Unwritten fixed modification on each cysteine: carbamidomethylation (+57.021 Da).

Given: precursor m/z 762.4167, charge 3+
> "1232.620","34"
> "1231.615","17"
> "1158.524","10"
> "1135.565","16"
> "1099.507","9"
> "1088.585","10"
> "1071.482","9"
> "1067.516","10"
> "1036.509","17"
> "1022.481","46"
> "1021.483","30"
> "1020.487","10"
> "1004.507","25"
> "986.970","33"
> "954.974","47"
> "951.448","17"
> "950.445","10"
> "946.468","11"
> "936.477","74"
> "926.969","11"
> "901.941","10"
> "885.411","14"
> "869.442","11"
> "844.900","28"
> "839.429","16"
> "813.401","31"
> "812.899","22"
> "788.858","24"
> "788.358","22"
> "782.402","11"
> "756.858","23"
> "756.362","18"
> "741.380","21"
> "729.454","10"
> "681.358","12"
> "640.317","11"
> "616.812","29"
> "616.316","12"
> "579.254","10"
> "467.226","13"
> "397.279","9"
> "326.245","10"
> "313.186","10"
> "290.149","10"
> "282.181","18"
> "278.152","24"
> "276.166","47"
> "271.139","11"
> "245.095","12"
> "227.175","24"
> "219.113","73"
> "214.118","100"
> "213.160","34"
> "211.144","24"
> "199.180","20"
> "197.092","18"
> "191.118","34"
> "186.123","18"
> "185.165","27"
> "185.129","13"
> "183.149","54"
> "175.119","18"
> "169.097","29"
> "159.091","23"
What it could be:
* LVIAVDPM[Oxidation]LATGNSSAAAVDLLK (toss-up, 60%)
Fragment assignments: a2 = 185.17 | b2 = 213.16 | b3 = 326.25 | b4 = 397.28 | y7 = 729.45 | y19-NH3^2+ = 936.48 | y11 = 1088.59

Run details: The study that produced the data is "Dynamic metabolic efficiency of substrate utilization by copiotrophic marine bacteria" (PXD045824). Species in the dataset: Alteromonas macleodii and Ruegeria pomeroyi DSS-3. The sample: strain: DSS-3; material: cells; medium: acetate. The digestion used trypsin. Spectrometer: Orbitrap Fusion.